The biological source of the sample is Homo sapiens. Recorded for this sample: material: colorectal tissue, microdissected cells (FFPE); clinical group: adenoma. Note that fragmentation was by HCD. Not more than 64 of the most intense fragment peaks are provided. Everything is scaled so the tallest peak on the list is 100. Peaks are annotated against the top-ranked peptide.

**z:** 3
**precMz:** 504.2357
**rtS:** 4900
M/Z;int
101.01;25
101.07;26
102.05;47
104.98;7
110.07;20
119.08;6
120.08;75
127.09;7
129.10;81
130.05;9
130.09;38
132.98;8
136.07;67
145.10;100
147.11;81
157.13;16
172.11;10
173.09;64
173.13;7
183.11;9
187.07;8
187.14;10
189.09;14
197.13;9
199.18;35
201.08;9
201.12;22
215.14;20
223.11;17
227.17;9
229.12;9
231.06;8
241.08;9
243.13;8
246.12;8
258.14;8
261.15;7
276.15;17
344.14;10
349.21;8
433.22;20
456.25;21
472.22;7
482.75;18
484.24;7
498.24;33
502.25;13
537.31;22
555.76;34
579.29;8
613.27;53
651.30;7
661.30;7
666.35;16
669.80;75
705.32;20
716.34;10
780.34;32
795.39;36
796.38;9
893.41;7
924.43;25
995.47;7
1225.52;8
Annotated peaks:
147.11 → y1
537.31 → y4
666.35 → y5
795.39 → y6
924.43 → y7
995.47 → y8
498.24 → y8^2
555.76 → y9^2
1225.52 → y10
613.27 → y10^2
669.80 → y11^2
705.32 → y12^2
173.09 → b2
129.10 → y1-H2O
130.09 → y1-NH3
661.30 → y11-NH3^2
145.10 → a2
187.07 → internal-DA
201.08 → internal-AE
201.12 → internal-LD-CO
229.12 → internal-LD
231.06 → internal-DD
344.14 → internal-LDD
102.05 → imm. E
120.08 → imm. F
Suggested sequence: TALDDAEEESFRK
Estimated probability: 0.99
Elemental formula: C63H99N17O26; Calculated mass: 1509.6947 Da; Share of listed intensity explained: 62%; Protein match: Reticulocalbin-2 (RCN2, Q14257); Protein positions: 137-149; Species: Homo sapiens; Precursor neutral mass: 1509.685 Da